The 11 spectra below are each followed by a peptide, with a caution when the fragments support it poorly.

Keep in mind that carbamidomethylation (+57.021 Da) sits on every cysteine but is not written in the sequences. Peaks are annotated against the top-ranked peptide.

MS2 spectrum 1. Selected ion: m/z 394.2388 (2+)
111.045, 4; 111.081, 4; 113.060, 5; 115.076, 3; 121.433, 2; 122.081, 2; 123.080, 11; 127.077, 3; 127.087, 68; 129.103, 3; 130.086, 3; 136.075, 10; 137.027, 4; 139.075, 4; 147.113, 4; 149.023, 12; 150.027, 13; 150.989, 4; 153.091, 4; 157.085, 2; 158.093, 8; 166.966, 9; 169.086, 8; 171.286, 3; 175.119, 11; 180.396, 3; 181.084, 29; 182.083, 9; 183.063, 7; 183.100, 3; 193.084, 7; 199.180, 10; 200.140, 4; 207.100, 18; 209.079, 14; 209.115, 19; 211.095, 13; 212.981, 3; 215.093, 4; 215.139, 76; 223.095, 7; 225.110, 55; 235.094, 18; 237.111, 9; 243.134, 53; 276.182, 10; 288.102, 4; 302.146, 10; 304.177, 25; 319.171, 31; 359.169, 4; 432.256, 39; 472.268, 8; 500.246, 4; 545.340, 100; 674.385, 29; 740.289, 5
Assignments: 175.119 is y(1)+ +R, 319.171 is y(3)+ +GS, 432.256 is y(4)+ +L, 545.340 is y(5)+ +L, 674.385 is y(6)+ +E, 243.134 is b(2)+ +LE, 158.093 is y(1)-NH3+, 302.146 is y(3)-NH3+, 215.139 is a(2)+
Match: LELLGSR
Assignment confidence: 98%
Not ruled out: none
Formula: C34H62N10O11 | Monoisotopic mass: 786.4600 Da | Residues whose order the peaks leave open: G5-S6

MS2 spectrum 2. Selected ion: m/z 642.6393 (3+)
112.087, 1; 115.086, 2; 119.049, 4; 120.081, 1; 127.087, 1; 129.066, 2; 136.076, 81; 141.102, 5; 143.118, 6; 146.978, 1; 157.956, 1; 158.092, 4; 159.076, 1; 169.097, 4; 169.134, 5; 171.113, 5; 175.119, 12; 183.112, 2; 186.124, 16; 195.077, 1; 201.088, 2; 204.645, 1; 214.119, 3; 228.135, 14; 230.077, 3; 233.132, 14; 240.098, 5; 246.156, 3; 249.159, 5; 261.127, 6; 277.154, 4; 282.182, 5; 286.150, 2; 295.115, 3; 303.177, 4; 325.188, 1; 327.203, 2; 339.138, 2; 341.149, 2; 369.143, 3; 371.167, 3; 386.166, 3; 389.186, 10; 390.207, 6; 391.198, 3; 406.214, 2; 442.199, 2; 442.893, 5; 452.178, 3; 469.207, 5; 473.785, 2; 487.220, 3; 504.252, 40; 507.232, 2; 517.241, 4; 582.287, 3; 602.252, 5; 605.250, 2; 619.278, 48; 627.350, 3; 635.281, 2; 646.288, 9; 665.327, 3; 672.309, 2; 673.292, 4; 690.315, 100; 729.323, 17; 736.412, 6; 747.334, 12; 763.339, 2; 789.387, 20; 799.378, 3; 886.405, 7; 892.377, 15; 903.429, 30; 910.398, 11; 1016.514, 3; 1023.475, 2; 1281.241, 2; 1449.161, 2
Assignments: 175.119 is y(1)+ +R, 246.156 is y(2)+ +A, 303.177 is y(3)+ +G, 390.207 is y(4)+ +S, 504.252 is y(5)+ +N, 619.278 is y(6)+ +D, 690.315 is y(7)+ +A, 789.387 is y(8)+ +V, 903.429 is y(9)+ +N, 1016.514 is y(10)+ +L, 261.127 is b(2)+ +M(+15.99)I, 389.186 is b(3)+ +Q, 517.241 is b(4)+ +Q, 646.288 is b(5)+ +E, 747.334 is b(6)+ +T, 910.398 is b(7)+ +Y, 1023.475 is b(8)+ +L, 158.092 is y(1)-NH3+, 286.150 is y(3)-NH3+, 487.220 is y(5)-NH3+, 602.252 is y(6)-NH3+, 672.309 is y(7)-H2O+, 673.292 is y(7)-NH3+, 886.405 is y(9)-NH3+, 325.188 is b(3)-CH4SO+, 582.287 is b(5)-CH4SO+, 729.323 is b(6)-H2O+, 892.377 is b(7)-H2O+, 233.132 is a(2)+, 129.066 is int GA, 143.118 is int VA-CO, 171.113 is int VA, 186.124 is int NV-CO, 214.119 is int NV, 228.135 is int LN, 230.077 is int DN, 249.159 is int YL-CO, 277.154 is int YL, 327.203 is int LNV, 386.166 is int QQE, 391.198 is int YLN, 112.087 is Imm-R-NH3, 136.076 is Imm-Y
Match: M(+15.99)IQQETYLNVADNSGAR
Assignment confidence: 99%
Not ruled out: none
Formula: C79H128N24O30S | Monoisotopic mass: 1924.8949 Da | Residues whose order the peaks leave open: M1-I2

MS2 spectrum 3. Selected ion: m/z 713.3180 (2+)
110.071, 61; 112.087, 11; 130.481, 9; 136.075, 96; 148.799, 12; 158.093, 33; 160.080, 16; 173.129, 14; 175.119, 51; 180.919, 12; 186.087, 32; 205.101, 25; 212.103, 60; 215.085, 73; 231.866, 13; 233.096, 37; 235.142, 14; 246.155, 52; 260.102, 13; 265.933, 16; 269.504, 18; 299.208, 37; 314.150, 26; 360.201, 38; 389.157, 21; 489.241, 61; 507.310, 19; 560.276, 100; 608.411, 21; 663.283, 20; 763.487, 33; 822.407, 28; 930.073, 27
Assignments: 175.119 is y(1)+ +R, 246.155 is y(2)+ +A, 360.201 is y(4)+ +GG, 489.241 is y(5)+ +E, 233.096 is b(2)+ +MT, 158.093 is y(1)-NH3+, 215.085 is b(2)-H2O+, 314.150 is b(3)-H2O+, 205.101 is a(2)+, 186.087 is int GGA, 112.087 is Imm-R-NH3
Match: MTVCNM(+15.99)AIEGGAR
Assignment confidence: 90%
Not ruled out: none
Formula: C55H96N18O20S3 | Monoisotopic mass: 1424.6210 Da | Residues whose order the peaks leave open: M1-T2, V3-I8

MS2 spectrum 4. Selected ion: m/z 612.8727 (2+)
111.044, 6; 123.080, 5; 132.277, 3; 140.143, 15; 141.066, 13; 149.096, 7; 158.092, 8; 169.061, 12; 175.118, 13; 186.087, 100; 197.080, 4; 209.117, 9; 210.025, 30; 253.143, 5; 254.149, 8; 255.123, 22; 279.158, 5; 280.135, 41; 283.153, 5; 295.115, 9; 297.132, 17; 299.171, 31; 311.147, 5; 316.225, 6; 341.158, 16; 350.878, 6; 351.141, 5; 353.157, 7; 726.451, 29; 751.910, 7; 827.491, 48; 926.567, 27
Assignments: 175.118 is y(1)+ +R, 726.451 is y(6)+, 827.491 is y(7)+ +T, 926.567 is y(8)+ +V, 186.087 is b(2)+ +AN, 299.171 is b(3)+ +L, 169.061 is b(2)-NH3+, 158.092 is a(2)+
Match: ANLVTPIIVER
Assignment confidence: 90%
Not ruled out: none
Formula: C55H97N15O16 | Monoisotopic mass: 1223.7238 Da | Residues whose order the peaks leave open: A1-N2, P6-E10

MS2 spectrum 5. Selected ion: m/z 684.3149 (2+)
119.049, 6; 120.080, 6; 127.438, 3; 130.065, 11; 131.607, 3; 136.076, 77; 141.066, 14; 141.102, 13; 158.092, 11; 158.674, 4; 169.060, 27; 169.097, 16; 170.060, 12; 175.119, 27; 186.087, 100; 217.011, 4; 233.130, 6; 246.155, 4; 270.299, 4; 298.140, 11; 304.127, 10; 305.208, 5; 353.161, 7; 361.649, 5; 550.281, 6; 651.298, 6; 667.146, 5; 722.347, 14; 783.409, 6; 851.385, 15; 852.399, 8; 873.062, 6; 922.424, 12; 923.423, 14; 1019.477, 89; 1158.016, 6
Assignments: 175.119 is y(1)+ +R, 722.347 is y(6)+, 851.385 is y(7)+ +E, 922.424 is y(8)+ +A, 1019.477 is y(9)+ +P, 186.087 is b(2)+ +AN, 353.161 is y(6)-NH3++, 169.060 is b(2)-NH3+, 158.092 is a(2)+, 141.102 is int PA-CO, 169.097 is int PA, 298.140 is int PAE, 120.080 is Imm-F, 136.076 is Imm-Y, 923.423 is y(8)+ isotope
Match: ANYPAEAAEFER
Assignment confidence: 99%
Not ruled out: none
Formula: C60H86N16O21 | Monoisotopic mass: 1366.6153 Da | Residues whose order the peaks leave open: A1-N2, A7-E11

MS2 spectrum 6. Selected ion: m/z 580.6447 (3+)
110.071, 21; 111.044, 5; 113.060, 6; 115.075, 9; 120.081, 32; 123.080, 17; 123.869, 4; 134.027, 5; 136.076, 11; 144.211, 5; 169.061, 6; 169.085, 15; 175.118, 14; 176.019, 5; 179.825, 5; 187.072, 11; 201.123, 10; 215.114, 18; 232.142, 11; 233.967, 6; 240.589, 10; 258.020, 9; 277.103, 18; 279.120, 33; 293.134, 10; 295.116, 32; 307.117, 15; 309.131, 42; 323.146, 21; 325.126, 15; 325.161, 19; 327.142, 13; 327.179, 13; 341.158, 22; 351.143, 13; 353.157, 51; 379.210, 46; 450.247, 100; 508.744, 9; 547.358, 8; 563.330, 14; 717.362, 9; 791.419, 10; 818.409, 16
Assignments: 175.118 is y(1)+ +R, 232.142 is y(2)+ +G, 379.210 is y(3)+ +F, 450.247 is y(4)+ +A, 563.330 is y(5)+ +L, 791.419 is y(7)+ +NN, 187.072 is b(2)+ +EG, 215.114 is y(2)-NH3+, 169.061 is b(2)-H2O+, 717.362 is b(7)-H2O+, 818.409 is b(8)-H2O+, 110.071 is Imm-H, 120.081 is Imm-F
Match: EGVIQHATINNLAFGR
Assignment confidence: 90%
Not ruled out: none
Formula: C76H122N24O23 | Monoisotopic mass: 1738.9115 Da | Residues whose order the peaks leave open: E1-G2, V3-I9

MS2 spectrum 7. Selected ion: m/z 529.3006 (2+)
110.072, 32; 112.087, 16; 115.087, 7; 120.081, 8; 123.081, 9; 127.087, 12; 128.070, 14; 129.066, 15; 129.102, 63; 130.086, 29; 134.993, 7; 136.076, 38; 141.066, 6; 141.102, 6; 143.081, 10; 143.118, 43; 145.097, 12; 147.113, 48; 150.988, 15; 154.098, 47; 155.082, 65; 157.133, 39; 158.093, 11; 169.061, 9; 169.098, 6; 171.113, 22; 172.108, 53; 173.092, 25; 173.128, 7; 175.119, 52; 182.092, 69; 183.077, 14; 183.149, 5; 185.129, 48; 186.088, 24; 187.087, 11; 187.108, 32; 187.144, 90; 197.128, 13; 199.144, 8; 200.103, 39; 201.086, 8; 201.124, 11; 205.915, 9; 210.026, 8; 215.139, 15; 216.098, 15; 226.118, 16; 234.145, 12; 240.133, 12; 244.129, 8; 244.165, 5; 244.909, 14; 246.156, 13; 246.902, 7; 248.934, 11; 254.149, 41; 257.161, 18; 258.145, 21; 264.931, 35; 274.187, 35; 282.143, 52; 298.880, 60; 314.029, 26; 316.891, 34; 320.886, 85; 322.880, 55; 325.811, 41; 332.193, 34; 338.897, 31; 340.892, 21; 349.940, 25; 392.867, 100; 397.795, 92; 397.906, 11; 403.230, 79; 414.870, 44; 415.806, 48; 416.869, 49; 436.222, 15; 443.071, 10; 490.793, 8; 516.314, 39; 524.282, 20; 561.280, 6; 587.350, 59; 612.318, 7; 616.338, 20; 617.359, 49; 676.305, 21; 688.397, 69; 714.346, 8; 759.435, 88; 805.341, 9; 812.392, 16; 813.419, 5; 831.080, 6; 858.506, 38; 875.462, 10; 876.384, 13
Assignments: 147.113 is y(1)+ +K, 332.193 is y(3)+ +GQ, 403.230 is y(4)+ +A, 516.314 is y(5)+ +I, 587.350 is y(6)+ +A, 688.397 is y(7)+ +T, 759.435 is y(8)+ +A, 858.506 is y(9)+ +V, 200.103 is b(2)+ +QA, 129.102 is y(1)-H2O+, 130.086 is y(1)-NH3+, 257.161 is y(2)-H2O+, 258.145 is y(2)-NH3+, 182.092 is b(2)-H2O+, 183.077 is b(2)-NH3+, 282.143 is b(3)-NH3+, 524.282 is b(6)-H2O+, 172.108 is a(2)+, 226.118 is int ATA-H2O, 244.129 is int ATA
Match: QAVATAIAGQK
Assignment confidence: 90%
Not ruled out: none
Formula: C45H80N14O15 | Monoisotopic mass: 1056.5928 Da | Residues whose order the peaks leave open: Q1-A2, G9-Q10

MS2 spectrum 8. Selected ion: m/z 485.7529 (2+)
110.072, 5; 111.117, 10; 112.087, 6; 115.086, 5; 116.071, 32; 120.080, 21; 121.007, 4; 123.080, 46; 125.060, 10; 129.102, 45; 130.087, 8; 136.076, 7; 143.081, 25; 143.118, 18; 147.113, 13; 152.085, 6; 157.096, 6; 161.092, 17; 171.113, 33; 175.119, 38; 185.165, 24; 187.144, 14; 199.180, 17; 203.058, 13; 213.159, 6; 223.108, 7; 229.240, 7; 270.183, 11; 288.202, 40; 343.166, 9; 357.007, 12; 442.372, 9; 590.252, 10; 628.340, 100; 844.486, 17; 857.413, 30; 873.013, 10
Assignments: 175.119 is y(1)+ +R, 288.202 is y(2)+ +L, 628.340 is y(5)+ +PQD, 857.413 is y(8)+ +GGD, 171.113 is b(2)+ +LG, 343.166 is b(4)+ +GD, 143.118 is a(2)+, 112.087 is Imm-R-NH3
Match: LGGDPQDLR
Assignment confidence: 98%
Not ruled out: none
Formula: C40H67N13O15 | Monoisotopic mass: 969.4880 Da | Residues whose order the peaks leave open: G3-D4, P5-D7

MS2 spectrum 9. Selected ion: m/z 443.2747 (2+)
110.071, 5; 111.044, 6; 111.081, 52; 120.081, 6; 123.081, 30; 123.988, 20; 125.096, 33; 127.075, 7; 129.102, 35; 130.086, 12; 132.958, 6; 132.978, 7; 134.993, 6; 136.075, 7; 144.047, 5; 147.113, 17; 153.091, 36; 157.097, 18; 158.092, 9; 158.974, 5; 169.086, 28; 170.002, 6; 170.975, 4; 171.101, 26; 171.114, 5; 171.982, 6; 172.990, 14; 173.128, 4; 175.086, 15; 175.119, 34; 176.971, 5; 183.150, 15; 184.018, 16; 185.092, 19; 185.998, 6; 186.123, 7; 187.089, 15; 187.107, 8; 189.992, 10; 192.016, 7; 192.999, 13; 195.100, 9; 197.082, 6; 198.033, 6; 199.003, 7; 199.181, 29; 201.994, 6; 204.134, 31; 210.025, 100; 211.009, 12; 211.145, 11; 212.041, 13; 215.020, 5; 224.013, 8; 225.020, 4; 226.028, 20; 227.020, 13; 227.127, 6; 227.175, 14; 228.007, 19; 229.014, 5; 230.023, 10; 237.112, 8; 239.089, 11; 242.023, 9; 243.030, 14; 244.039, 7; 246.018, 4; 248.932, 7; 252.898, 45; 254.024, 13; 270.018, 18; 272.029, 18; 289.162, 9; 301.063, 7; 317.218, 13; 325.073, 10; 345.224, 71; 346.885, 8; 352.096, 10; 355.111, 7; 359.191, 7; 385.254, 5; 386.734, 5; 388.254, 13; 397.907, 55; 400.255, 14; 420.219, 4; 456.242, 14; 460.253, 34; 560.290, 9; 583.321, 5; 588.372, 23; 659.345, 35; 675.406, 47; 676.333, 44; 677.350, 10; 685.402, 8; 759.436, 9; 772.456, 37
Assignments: 147.113 is y(1)+ +K, 204.134 is y(2)+ +G, 317.218 is y(3)+ +I, 388.254 is y(4)+ +A, 588.372 is y(6)+ +TV, 675.406 is y(7)+ +S, 772.456 is y(8)+ +P, 386.734 is y(8)++, 211.145 is b(2)+ +IP, 129.102 is y(1)-H2O+, 130.086 is y(1)-NH3+, 186.123 is y(2)-H2O+, 187.107 is y(2)-NH3+, 183.150 is a(2)+
Match: IPSTVAIGK
Assignment confidence: 90%
Not ruled out: none
Formula: C40H72N10O12 | Monoisotopic mass: 884.5331 Da | Residues whose order the peaks leave open: T4-V5

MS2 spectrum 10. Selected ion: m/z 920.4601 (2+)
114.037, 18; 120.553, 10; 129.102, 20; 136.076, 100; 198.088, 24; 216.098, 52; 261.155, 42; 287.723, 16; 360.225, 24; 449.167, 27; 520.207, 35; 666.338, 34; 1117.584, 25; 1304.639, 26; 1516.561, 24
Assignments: 261.155 is y(2)+ +NK, 360.225 is y(3)+ +V, 1117.584 is y(11)+, 216.098 is b(2)+ +QS, 129.102 is y(1)-H2O+, 198.088 is b(2)-H2O+, 449.167 is b(4)-NH3+, 520.207 is b(5)-NH3+, 136.076 is Imm-Y
Match: QSSYASVSGNLSAEVVNK
Assignment confidence: 60%
Not ruled out: none

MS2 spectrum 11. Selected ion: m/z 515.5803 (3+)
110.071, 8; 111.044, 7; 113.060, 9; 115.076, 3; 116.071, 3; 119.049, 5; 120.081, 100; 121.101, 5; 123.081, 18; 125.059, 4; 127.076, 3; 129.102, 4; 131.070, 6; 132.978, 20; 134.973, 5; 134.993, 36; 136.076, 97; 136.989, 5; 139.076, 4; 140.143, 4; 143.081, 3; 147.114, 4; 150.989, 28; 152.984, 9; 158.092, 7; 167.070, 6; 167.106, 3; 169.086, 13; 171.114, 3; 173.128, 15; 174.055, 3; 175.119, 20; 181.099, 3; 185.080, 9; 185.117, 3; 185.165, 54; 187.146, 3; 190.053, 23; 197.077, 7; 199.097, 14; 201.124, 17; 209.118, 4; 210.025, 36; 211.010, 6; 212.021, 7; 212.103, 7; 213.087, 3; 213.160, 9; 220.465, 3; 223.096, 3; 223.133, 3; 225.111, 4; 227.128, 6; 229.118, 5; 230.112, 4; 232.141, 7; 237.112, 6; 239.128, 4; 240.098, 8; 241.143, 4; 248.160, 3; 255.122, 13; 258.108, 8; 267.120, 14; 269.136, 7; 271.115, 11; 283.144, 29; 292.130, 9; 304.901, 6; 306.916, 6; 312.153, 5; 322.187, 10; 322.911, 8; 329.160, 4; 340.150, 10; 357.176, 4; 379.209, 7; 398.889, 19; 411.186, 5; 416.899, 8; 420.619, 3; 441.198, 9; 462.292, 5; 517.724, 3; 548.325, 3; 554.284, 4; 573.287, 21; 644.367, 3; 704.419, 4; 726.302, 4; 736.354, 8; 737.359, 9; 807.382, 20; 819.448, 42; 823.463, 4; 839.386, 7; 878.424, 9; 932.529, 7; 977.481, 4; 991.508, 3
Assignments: 175.119 is y(1)+ +R, 232.141 is y(2)+ +G, 379.209 is y(3)+ +F, 573.287 is y(5)+ +GH, 736.354 is y(6)+ +Y, 807.382 is y(7)+ +A, 878.424 is y(8)+ +A, 977.481 is y(9)+ +V, 158.092 is y(1)-NH3+, 283.144 is a(2)+, 292.130 is int AYG, 357.176 is int QEV, 110.071 is Imm-H, 120.081 is Imm-F, 136.076 is Imm-Y
Match: FYQEVAAYGHFGR
Assignment confidence: 99%
Not ruled out: none
Formula: C73H97N19O19 | Monoisotopic mass: 1543.7208 Da | Residues whose order the peaks leave open: F1-E4, G9-H10

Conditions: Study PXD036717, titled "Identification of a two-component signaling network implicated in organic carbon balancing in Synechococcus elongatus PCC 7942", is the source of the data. The sample was prepared from Synechococcus elongatus PCC 7942 = FACHB-805. The study looks for two-component signaling proteins in Synechococcus elongatus PCC 7942 that may sense sugar or energy status, using a strain engineered to export sucrose (CscB-SPS). Proximity labeling with APEX2 fused to RpaA, CikB, ManS or NblS mapped the protein interactors of each factor against the parent strain without the fusion. The runs here are combined search outputs for each bait-versus-control comparison. APEX2 proximity labeling with biotin phenol and H2O2, streptavidin enrichment, SDS-PAGE, in-gel trypsin digestion; nanoLC C18 with Easy-nLC 1000, Q Exactive, top-15 DDA with HCD. The proteins underwent trypsin digestion. The mass spectrometer was Q Exactive. Where isotope peaks gave a fragment's charge, it was converted to its singly charged m/z.